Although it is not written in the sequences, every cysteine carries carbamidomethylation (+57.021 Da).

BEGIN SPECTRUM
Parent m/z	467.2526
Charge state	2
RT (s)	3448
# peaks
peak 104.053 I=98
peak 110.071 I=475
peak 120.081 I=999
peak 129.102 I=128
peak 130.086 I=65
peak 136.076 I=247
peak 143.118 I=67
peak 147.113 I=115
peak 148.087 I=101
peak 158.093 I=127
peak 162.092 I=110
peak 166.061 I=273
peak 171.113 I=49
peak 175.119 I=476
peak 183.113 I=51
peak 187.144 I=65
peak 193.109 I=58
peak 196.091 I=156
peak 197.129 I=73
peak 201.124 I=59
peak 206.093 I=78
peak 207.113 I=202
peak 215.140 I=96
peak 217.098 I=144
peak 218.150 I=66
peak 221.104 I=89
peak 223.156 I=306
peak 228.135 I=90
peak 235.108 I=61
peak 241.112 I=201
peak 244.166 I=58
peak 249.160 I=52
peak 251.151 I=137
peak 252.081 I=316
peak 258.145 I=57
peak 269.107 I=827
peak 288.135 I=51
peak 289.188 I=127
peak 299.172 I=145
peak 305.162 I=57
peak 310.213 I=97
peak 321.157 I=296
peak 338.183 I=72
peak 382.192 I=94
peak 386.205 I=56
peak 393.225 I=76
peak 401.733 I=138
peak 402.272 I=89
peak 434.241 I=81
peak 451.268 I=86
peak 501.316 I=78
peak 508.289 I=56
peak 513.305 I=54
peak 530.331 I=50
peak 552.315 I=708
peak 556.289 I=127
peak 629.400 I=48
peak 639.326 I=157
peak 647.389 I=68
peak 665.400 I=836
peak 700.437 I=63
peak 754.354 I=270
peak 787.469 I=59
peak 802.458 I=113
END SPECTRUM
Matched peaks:
  175.119 y1
  338.183 y2
  451.268 y3
  552.315 y4
  665.400 y5
  802.458 y6
  401.733 y6 2+
  269.107 b2
  382.192 b3
  158.093 y1-NH3
  321.157 y2-NH3
  434.241 y3-NH3
  647.389 y5-H2O
  241.112 a2
  187.144 int(IT-CO)
  197.129 int(IT-H2O)
  215.140 int(IT)
  223.156 int(HI-CO)
  251.151 int(HI)
  104.053 Imm-M
  110.071 Imm-H
  136.076 Imm-Y
Peptide matches:
  MHITLYR (confidence 99%)
Calculated mass: 932.4902 Da; Precursor error: +0.5 ppm; Bond coverage: 6 of 6; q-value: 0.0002; Source protein: DNA polymerase III subunit gamma/tau (dnaX, D5RCU7); Residues the ladder does not order: none
Apparently also in the isolation window: FSAVQIAAK (2+, m/z 467.77): y1 147.113, y2 218.150, b2 235.108, y3 289.188, y4 402.272, y5 530.331, y6 629.400, y7 700.437, y8 787.469

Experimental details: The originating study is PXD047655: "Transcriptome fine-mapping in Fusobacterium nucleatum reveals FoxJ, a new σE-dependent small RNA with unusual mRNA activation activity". Taxonomy: Fusobacterium nucleatum subsp. nucleatum ATCC 23726. Protein cleavage by trypsin. MS instrument: Orbitrap Fusion | fragmentation: HCD.